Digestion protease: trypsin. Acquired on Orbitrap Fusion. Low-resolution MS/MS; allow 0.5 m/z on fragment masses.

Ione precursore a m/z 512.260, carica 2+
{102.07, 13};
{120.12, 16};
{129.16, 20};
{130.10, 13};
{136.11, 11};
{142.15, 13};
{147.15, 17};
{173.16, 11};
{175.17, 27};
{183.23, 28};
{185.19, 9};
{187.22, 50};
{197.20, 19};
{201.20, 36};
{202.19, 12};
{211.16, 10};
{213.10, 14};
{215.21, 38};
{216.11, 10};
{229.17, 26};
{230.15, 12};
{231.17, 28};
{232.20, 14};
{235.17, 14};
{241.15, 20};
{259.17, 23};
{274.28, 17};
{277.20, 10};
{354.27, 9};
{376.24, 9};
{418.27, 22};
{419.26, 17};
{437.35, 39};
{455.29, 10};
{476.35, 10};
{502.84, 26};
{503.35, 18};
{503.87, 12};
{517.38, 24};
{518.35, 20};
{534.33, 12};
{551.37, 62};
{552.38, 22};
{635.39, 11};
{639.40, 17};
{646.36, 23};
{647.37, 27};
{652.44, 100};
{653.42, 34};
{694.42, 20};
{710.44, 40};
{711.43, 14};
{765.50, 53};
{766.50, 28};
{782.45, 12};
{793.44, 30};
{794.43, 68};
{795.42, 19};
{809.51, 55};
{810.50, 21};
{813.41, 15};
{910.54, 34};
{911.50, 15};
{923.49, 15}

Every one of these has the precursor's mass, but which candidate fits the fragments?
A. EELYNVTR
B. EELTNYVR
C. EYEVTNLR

Select B (EELTNYVR).

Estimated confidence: secure
Ion assignments:
652.44	y5
551.37	y4
765.50	y6
437.35	y3
653.42	y5+i
231.17	a2
766.50	y6+i
175.17	y1
259.17	b2
552.38	y4+i
241.15	b2-H2O
503.35	parent-H2O(2+)
274.28	y2
102.07	a1
534.33	y4-NH3
635.39	y5-NH3
136.11	immonium Y
455.29	b4-H2O
354.27	b3-H2O